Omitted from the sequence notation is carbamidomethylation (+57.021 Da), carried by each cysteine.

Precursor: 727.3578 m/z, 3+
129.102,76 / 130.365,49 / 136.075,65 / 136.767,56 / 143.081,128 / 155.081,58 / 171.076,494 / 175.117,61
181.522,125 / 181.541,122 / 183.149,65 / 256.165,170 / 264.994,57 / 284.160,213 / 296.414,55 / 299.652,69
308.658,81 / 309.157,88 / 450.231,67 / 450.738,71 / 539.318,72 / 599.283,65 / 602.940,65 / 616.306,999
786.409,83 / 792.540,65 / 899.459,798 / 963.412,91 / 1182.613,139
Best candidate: GNAGENGDIGLP[+15.9949]GLP[+15.9949]GLP[+15.9949]GTP[+15.9949]GR
Est. probability: 0.40
Observed mass: 2179.052 Da
Peak labels: internal P[+15.9949]G-CO = 143.081; internal P[+15.9949]G = 171.076; y1 = 175.117; internal GLP[+15.9949] = 284.160; y6-H2O²⁺ = 299.652; y6²⁺ = 308.658; y9²⁺ = 450.231; y6-NH3 = 599.283; y6 = 616.306; y8 = 786.409; y9 = 899.459; y12 = 1182.613

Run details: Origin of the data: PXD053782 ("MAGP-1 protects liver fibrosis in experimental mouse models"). Material from Mus musculus was analysed. Sample conditions: material: liver extracellular matrix scaffold; genotype: wild type (Mfap2+/+ littermate); treatment: carbon tetrachloride (CCl4) injection; time: 8 weeks of CCl4; extract: decellularized insoluble matrix, in-solution digest. Digestion enzyme: trypsin. MS2 spectra: HCD, acquired on LTQ Orbitrap Elite.